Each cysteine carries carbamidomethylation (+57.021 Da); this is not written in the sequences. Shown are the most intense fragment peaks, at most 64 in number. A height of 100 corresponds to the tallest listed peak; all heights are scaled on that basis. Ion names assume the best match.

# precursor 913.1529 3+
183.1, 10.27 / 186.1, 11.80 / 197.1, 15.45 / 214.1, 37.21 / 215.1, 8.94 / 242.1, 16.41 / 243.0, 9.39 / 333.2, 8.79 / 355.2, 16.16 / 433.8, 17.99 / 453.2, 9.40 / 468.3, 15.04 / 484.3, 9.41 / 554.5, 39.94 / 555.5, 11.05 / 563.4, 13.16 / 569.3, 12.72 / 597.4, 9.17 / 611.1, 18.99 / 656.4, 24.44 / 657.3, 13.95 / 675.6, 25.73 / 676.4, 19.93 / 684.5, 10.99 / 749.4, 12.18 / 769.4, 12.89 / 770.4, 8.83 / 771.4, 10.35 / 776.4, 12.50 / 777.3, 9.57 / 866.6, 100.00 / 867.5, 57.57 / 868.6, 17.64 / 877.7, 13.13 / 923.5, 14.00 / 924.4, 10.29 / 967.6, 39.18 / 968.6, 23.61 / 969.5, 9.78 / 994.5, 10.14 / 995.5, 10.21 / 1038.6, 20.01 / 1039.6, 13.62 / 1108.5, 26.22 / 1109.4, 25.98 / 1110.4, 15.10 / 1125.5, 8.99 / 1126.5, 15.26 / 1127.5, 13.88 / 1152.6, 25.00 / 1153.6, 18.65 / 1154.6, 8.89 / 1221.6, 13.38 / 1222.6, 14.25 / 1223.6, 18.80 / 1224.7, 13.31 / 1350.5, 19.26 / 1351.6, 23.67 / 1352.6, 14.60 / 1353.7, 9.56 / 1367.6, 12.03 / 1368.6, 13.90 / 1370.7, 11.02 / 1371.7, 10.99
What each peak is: a2 = 214.1; b2 = 242.1; y3 or b3 = 355.2; y8^2 = 433.8; b4-NH3 = 453.2; y4 = 468.3; y9^2 = 484.3; b9^2 = 563.4; y5 = 569.3; y6 = 656.4; b11^2 = 684.5; y7 = 769.4; b6-NH3 = 776.4; y8 = 866.6; y8 isotope = 867.5; b7-NH3 = 923.5; b7-NH3 isotope = 924.4; y9 = 967.6; y9 isotope = 968.6; b8-NH3 = 994.5; y10 = 1038.6; y10 isotope = 1039.6; b9-NH3 = 1108.5; b9 = 1125.5; y11 = 1152.6; y11 isotope = 1153.6; b10-NH3 = 1221.6; y12 = 1223.6; y12 isotope = 1224.7; b11 = 1367.6; y13 = 1370.7; y13 isotope = 1371.7
Putative peptide: QILDWHFANLEFANATPLSTLSLK[Label:13C(6)15N(2)]
Assignment confidence: 0.99
Next best: none close
Chemical formula: C121[13C]6H193N29[15N]2O36 | Monoisotopic mass: 2736.4367 Da | Precursor mass error: +0.1 ppm | Share of listed intensity explained: 58% | Cleavages seen: 12 of 23 | Protein: Lysine-specific histone demethylase 1A (KDM1A, O60341) | Position in protein: 527-550 | Species: Homo sapiens | Measured neutral mass: 2736.437 Da | Residues the ladder does not order: Q1-I2, L3-N9, L10-E11, L21-K24

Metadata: organism=Homo sapiens. The instrument used was Orbitrap Fusion. Fragment m/z values are accurate only to about 0.5.